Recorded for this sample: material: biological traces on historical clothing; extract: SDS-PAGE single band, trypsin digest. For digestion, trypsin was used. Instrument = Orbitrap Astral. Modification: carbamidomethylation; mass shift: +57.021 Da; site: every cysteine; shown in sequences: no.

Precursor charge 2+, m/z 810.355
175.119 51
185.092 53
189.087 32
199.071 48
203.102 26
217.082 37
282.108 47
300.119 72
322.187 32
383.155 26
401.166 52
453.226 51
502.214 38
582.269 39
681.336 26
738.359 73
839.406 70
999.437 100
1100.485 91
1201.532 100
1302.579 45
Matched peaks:
- y8, 999.437
- y10, 1201.532
- y9, 1100.485
- y6, 738.359
- b3-H2O, 300.119
- y7, 839.406
- TT-H2O internal, 185.092
- b4-H2O, 401.166
- y1, 175.119
- y3, 453.226
- b2-H2O, 199.071
- y11, 1302.579
- y4, 582.269
- b5-H2O, 502.214
- b2, 217.082
- y2, 322.187
- a2, 189.087
- y5, 681.336
- TT internal, 203.102
Sequence: DTTTTTCTGVEMFR
Match probability: 98%
Other contenders: none found
Modified residues: only the fixed ones
Elemental formula: C65H106N18O26S2
Share of listed intensity explained: 93%
Precursor neutral mass: 1618.695 Da
Residues whose order the peaks leave open: D1-T2